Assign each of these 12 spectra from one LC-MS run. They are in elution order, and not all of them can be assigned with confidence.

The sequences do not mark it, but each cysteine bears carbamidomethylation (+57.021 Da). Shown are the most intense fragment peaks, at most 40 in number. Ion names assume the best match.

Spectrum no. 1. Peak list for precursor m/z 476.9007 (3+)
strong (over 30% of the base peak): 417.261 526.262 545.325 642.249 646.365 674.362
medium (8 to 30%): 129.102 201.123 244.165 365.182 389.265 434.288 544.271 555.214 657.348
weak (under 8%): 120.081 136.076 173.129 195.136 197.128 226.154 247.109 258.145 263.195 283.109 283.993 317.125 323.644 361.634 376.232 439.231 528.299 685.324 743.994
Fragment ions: y2 +PK 244.165 | y5 +GSS[Phospho] 555.214 | y6 +S 642.249 | b3 +RFI 417.261 | b4 +Q 545.325 | b5 +E 674.362 | y1-H2O 129.102 | y2-H2O 226.154 | y6-H3PO4 544.271 | a3 389.265 | a5 646.365 | int. LS-CO 173.129 | int. LS 201.123 | int. LSG 258.145 | immonium F 120.081
Candidates:
1) RFIQELSGSS[Phospho]PK	0.85
2) RFIQELSGS[Phospho]SPK	0.10
Modifications: phosphorylation on S10 | Error: -0.5 ppm | Measured neutral mass: 1427.680 Da | Residues the ladder does not order: R1-I3, G8-S10, P11-K12

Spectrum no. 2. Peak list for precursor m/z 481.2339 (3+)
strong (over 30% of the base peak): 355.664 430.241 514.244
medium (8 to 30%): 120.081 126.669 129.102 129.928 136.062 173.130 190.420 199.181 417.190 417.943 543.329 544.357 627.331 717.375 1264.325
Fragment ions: b3 +MRE 417.190 | b4 +P 514.244 | b5 +L 627.331 | y4-H3PO4 430.241 | y5-H3PO4 543.329 | y6-H2O++ 355.664 | y7-H3PO4 717.375 | b2-NH3++ 136.062
Candidates:
1) MREPLSSISS[Phospho]VR	0.60
2) MREPLSSIS[Phospho]SVR	0.25
Measured neutral mass: 1440.680 Da

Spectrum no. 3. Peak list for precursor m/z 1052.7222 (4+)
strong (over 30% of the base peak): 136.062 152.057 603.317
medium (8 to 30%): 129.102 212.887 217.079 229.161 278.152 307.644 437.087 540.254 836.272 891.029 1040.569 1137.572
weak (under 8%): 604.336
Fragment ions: y2 +MK 278.152 | y5 +PLD 603.317 | b9 1040.569 | y1-H2O 129.102 | a2 217.079
Candidates:
1) DEKPIKTEVPGS[Phospho]PAGTEGNCQEATGPSTVDTQNEPLDMK	0.30
2) DEKPIKTEVPGSPAGTEGNCQEATGPS[Phospho]TVDTQNEPLDMK	0.05
3) DEKPIKTEVPGSPAGTEGNCQEATGPSTVDT[Phospho]QNEPLDMK	0.05
4) DEKPIKTEVPGSPAGTEGNCQEATGPST[Phospho]VDTQNEPLDMK	0.05
5) anything else	0.55
Measured neutral mass: 4206.860 Da

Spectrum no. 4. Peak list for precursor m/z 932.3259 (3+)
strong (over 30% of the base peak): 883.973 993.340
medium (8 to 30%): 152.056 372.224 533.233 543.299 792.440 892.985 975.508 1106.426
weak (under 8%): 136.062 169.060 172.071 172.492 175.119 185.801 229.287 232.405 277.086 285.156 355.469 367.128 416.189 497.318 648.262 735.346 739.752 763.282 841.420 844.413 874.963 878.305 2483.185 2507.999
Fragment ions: y1 +R 175.119 | y4 +NED 533.233 | y5 +D 648.262 | y6 +D 763.282 | y8 +DD 993.340 | y9 +L 1106.426 | b2 +M[Oxidation]E 277.086
Candidates:
1) M[Oxidation]ES[Phospho]EGGADDSAEEGDLLDDDDNEDR	0.50
2) M[Oxidation]ESEGGADDS[Phospho]AEEGDLLDDDDNEDR	0.40
Measured neutral mass: 2793.956 Da

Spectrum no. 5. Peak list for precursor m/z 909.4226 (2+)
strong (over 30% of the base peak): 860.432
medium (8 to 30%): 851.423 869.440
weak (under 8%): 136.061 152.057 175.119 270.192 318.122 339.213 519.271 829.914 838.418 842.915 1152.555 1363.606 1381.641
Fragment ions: y1 +R 175.119 | y4 +LAC 519.271 | y10 1152.555 | y12 +TQ 1381.641 | b2 +RL 270.192 | y2-NH3 318.122 | b3-H3PO4 339.213 | parent-H3PO4++ 860.432
Candidates:
1) RLS[Phospho]TQFTAANELACR	0.85
2) anything else	0.15
Modifications: phosphorylation on S3 | Error: +0.8 ppm | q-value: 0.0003 | Measured neutral mass: 1816.831 Da | Residues the ladder does not order: R1-L2, T4-Q5, F6-E11, L12-C14

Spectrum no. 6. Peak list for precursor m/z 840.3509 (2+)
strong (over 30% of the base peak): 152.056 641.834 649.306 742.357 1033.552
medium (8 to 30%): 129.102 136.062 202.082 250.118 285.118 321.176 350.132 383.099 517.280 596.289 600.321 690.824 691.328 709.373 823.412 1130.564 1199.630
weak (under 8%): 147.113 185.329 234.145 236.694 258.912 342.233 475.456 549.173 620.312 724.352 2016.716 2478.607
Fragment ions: y1 +K 147.113 | y2 +S 234.145 | y3 +S 321.176 | y6 +SST 596.289 | y7 +L 709.373 | y8 +N 823.412 | y10 +PL 1033.552 | y10++ 517.280 | y12++ +PS[Phospho] 649.306 | b2 +SN 202.082 | b3 +T[Phospho] 383.099 | y1-H2O 129.102 | y12-H3PO4 1199.630 | y12-H3PO4++ 600.321 | y13-H3PO4++ 690.824 | b3-H3PO4 285.118 | b5-H3PO4 549.173
Candidates:
1) SNT[Phospho]PS[Phospho]PLNLSSTSSK	0.99
Modifications: phosphorylation on T3 and phosphorylation on S5 | Error: +1.2 ppm | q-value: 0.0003 | Measured neutral mass: 1678.687 Da | Residues the ladder does not order: S1-N2, P4-S5, P6-L7, S10-T12

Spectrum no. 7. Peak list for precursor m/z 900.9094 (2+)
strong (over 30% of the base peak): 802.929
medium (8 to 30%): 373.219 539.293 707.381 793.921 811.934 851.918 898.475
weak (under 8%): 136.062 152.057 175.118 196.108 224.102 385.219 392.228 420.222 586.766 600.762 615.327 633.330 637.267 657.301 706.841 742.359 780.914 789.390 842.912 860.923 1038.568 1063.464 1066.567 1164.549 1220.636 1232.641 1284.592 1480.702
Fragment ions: y1 +R 175.118 | y3 +PT 373.219 | y5 +PS[Phospho] 637.267 | b3 +RID 385.219 | b5 +FT 633.330 | b10 1164.549 | y5-H3PO4 539.293 | y7-H3PO4 707.381 | b5-H2O 615.327 | b8-H3PO4 898.475 | b10-H3PO4 1066.567 | parent-H3PO4++ 851.918
Candidates:
1) RIDFTPVS[Phospho]PAPS[Phospho]PTR	0.85
2) anything else	0.15
Modifications: phosphorylation on S8 and phosphorylation on S12 | Error: +1.9 ppm | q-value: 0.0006 | Measured neutral mass: 1799.804 Da | Residues the ladder does not order: R1-D3, F4-T5, P6-A10, P11-S12, P13-T14

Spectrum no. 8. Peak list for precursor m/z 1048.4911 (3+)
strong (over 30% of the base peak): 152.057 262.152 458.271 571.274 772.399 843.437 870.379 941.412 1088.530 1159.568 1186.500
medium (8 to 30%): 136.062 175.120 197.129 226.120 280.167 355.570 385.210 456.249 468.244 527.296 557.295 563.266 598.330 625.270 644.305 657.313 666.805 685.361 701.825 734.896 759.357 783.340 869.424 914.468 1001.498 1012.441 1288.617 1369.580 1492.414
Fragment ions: y1 +R 175.120 | y2 +S 262.152 | y4 +PV 458.271 | y5 +S[Phospho] 625.270 | y7 +SA 783.340 | y8 +S 870.379 | y9 +A 941.412 | y10 +A 1012.441 | y12 +SS 1186.500 | b4 385.210 | b6 +TA 557.295 | b8 +SD 759.357 | y5-H3PO4 527.296 | y6-H3PO4 598.330 | y7-H3PO4 685.361 | y8-H3PO4 772.399 | y9-H3PO4 843.437 | y10-H3PO4 914.468 | y11-H3PO4 1001.498 | y12-H3PO4 1088.530 | y13-H3PO4 1159.568 | b5-H2O 468.244 | int. PV 197.129 | int. PAG 226.120 | int. PVTAS 456.249 | int. PVTASD 571.274
Candidates:
1) TSPVTASDPAGPSYAAATLQASSAASSAS[Phospho]PVSR	0.99
Modifications: phosphorylation on S29 | Error: +1.9 ppm | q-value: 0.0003 | Measured neutral mass: 3142.451 Da | Residues the ladder does not order: T1-V4, T5-A6, S7-D8, P9-A21, S27-A28, P30-V31

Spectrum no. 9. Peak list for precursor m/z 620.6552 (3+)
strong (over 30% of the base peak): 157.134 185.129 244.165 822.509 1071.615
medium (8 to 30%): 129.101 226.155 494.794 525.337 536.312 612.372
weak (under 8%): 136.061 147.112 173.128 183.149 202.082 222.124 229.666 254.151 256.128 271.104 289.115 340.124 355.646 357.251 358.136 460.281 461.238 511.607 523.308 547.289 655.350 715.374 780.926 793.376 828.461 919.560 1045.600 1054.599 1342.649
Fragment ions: y1 +K 147.112 | y2 +P 244.165 | y3 +L 357.251 | y5 +PA 525.337 | y6 +S 612.372 | y8 +PL 822.509 | y9 +P 919.560 | y9++ 460.281 | b2 +AL 185.129 | y1-H2O 129.101 | y2-H2O 226.155 | y10-H3PO4++ 494.794 | b3-H2O 254.151 | a2 157.134 | int. SGG 202.082 | int. SPA 256.128 | int. SSGG 289.115
Candidates:
1) ALSSGGSITS[Phospho]PPLSPALPK	0.90
Modifications: phosphorylation on S10 | Error: -0.2 ppm | Measured neutral mass: 1858.944 Da | Residues the ladder does not order: A1-L2, S3-S10, P12-L13, P15-A16

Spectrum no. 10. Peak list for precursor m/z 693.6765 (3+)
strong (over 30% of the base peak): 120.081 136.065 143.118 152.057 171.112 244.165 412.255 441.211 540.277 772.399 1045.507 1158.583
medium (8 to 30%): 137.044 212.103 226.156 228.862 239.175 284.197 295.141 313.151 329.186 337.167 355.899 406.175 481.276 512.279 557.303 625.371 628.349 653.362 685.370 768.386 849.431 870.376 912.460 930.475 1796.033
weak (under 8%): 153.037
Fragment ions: y2 +PK 244.165 | y4 +PA 412.255 | y8 870.376 | b2 +GL 171.112 | b3 +L 284.197 | y2-H2O 226.156 | y5-H3PO4 481.276 | y6-H3PO4 628.349 | y7-H3PO4 685.370 | y8-H3PO4 772.399 | y10-H3PO4 930.475 | y12-H3PO4 1158.583 | y18-H3PO4++ 849.431 | a2 143.118 | int. PGG 212.103 | int. PGGT 313.151 | int. PGGTQ 441.211 | int. PGGTQV 540.277 | immonium F 120.081
Candidates:
1) GLLPGGTQVLDGTSGFS[Phospho]PAPK	0.99
Modifications: phosphorylation on S17 | Error: -0.4 ppm | Measured neutral mass: 2078.008 Da | Residues the ladder does not order: G1-L2, P4-T13, S14-S17, P18-A19, P20-K21

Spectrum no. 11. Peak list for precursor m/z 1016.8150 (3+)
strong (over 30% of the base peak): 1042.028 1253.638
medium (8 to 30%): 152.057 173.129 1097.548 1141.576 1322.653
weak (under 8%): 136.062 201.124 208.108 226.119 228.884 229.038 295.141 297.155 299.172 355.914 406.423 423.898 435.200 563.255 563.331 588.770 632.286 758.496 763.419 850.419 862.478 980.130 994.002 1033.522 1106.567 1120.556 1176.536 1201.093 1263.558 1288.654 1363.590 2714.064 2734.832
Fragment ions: y4 563.331 | y6 +AE 763.419 | y7 +V 862.478 | y9 +EE 1120.556 | y18++ 1042.028 | y20++ +AQ 1141.576 | b2 +SL 201.124 | y18-NH3++ 1033.522 | y19-NH3++ 1097.548 | y23-H3PO4++ 1288.654 | a2 173.129 | int. PQ 226.119 | int. PQA 297.155
Candidates:
1) SLSSS[Phospho]PQAQPPRPAELSDEEVAELFQR	0.80
2) SLSS[Phospho]SPQAQPPRPAELSDEEVAELFQR	0.05
3) SLS[Phospho]SSPQAQPPRPAELSDEEVAELFQR	0.05
Measured neutral mass: 3047.423 Da

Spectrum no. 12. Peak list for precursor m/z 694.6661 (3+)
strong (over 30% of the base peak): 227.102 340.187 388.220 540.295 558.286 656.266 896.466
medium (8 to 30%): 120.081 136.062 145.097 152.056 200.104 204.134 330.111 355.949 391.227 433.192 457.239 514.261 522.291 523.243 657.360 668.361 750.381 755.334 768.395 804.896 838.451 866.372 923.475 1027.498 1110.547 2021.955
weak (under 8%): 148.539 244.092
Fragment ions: y2 +GK 204.134 | y4 +PS 388.220 | y6 +TS[Phospho] 656.266 | y7 +V 755.334 | b3 +IPE 340.187 | b5 +IS 540.295 | b8 +IQD 896.466 | b9 +M 1027.498 | y5-H3PO4 457.239 | y6-H3PO4 558.286 | y7-H3PO4 657.360 | y8-NH3 866.372 | y8-H2O++ 433.192 | b5-H2O 522.291 | b10-H2O 1110.547 | int. AQ 200.104 | int. PE 227.102 | int. QD 244.092 | int. PEISIQ 668.361
Candidates:
1) IPEISIQDMTAQVTS[Phospho]PSGK	0.98
Modifications: phosphorylation on S15 | Error: +0.6 ppm | Measured neutral mass: 2080.976 Da | Residues the ladder does not order: I1-E3, I4-S5, I6-D8, T10-Q12, T14-S15, P16-S17, G18-K19

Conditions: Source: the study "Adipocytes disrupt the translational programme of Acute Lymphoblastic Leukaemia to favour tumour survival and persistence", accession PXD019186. Taxonomy: Homo sapiens. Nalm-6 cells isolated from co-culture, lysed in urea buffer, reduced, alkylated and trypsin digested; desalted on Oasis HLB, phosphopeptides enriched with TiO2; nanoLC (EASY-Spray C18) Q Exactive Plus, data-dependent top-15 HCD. Recorded for this sample: strain: Nalm-6; material: leukaemia cells isolated from co-culture; health: acute lymphoblastic leukaemia; medium: RPMI 1640 with 10% FBS; extract: phosphopeptides (TiO2 enrichment). Proteins were digested with trypsin.